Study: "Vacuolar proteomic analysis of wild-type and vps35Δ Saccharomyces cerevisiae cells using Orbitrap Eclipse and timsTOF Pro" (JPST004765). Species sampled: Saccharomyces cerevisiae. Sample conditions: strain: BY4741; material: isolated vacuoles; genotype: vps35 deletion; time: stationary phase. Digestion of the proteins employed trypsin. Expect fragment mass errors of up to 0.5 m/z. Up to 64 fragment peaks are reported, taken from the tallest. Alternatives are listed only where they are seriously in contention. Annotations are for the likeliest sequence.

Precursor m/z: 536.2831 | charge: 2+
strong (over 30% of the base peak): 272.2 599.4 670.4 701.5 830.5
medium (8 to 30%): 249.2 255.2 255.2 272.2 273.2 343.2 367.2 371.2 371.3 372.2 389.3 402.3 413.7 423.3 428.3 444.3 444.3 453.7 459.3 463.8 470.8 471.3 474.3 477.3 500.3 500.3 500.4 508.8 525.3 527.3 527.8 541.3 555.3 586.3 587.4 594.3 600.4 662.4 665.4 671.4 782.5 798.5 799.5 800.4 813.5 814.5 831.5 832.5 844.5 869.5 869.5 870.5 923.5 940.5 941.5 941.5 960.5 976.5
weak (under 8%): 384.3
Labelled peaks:
ion	m/z
y2	272.2
y4	500.3
y5	599.4
y6	670.4
y7	798.5
y8	869.5
y9	940.5
y9++	470.8
b4	402.3
b8	800.4
y2-NH3	255.2
y9-NH3	923.5
b4-H2O	384.3
b6-NH3	555.3
parent-H2O++	527.3
y5 isotope	600.4
y6 isotope	671.4
y7 isotope	799.5
y9 isotope	941.5
Sequences that fit: {"MAAQAVLDPR": "99%"}
Modified residues: none
Calculated mass: 1070.5543 Da
Matched intensity: 41%
Bond coverage: 7 of 9
Source protein: Calcium permeable stress-gated cation channel 1 (CSC1, Q06538)
Protein positions: 396-405
Cleavage: one end was not made by the enzyme
Order not fixed by the main ion series: L7-D8, P9-R10